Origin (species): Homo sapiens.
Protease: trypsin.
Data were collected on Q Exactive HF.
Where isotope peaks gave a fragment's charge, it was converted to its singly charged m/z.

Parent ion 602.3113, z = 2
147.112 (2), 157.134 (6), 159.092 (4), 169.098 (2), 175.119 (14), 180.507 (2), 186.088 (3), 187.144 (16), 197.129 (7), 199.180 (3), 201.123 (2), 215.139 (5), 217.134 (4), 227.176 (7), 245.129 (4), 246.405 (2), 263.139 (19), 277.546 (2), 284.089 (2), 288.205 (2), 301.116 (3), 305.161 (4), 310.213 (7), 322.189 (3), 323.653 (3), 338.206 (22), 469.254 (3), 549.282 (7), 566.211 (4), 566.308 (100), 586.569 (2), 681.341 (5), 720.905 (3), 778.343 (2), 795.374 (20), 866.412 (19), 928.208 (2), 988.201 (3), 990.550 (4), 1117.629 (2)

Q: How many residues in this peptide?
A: The peptide is 10 residues long.

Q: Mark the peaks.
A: 175.119 [y1+] | 186.088 [int. AN] | 197.129 [a2+] | 199.180 [int. LL-CO] | 217.134 [int. PF-CO] | 227.176 [int. LL] | 245.129 [int. PF] | 301.116 [int. AND] | 305.161 [y2-NH3+] | 310.213 [a3+] | 322.189 [y2+] | 338.206 [b3+] | 469.254 [y3+] | 549.282 [y4-NH3+] | 566.308 [y4+] | 681.341 [y5+] | 778.343 [y6-NH3+] | 795.374 [y6+] | 866.412 [y7+]

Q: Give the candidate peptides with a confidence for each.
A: (pyro)-QLLANDPFFR, 99%

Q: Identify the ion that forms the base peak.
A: The annotation at m/z 566.308 is y4+, which stands for the last 4 residues (PFFR), charge 1+.

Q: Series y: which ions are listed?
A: y1, y2, y3, y4, y5, y6 and y7.

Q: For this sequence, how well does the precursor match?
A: Expected m/z 602.3115; deviation -0.3 ppm.

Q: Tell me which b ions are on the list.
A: b3.